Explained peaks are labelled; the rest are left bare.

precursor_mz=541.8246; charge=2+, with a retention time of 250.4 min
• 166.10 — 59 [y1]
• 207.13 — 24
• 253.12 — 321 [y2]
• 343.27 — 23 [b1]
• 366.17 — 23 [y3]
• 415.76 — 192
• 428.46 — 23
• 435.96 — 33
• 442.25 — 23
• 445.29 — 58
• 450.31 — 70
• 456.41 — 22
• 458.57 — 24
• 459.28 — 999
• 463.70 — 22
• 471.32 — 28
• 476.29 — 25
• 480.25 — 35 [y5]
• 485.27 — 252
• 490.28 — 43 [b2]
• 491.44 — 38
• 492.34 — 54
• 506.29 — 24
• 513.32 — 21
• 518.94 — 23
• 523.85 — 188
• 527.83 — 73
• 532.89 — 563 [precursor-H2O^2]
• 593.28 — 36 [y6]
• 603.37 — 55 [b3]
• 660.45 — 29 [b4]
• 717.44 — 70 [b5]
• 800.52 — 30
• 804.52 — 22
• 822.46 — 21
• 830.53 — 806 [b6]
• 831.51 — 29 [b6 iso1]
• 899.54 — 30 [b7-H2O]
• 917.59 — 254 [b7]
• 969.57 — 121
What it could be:
* (+229.16)-LFIGGLSF 0.75
* (+229.16)-LFLGGLSF 0.20
Observed mass: 1081.635 Da

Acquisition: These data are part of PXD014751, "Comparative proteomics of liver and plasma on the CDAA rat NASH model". The sample was obtained from Rattus norvegicus. Liver homogenised, or plasma depleted of six abundant proteins; SDS denaturation, TCEP/iodoacetamide, acetone precipitation, trypsin/LysC digest, TMT labelling, high-pH reversed-phase fractionation into 8 fractions; nanoLC C18 75 cm, Orbitrap Fusion Lumos SPS-MS3. Experimental condition: strain: Han Wistar (RjHan:WI); time: 12 weeks on diet; diet: CDAA and CSAA animals mixed in one TMT plex. The protease here was trypsin. Instrument used: Orbitrap Fusion Lumos. Fragmentation used: CID. Low-resolution MS/MS; allow 0.5 m/z on fragment masses.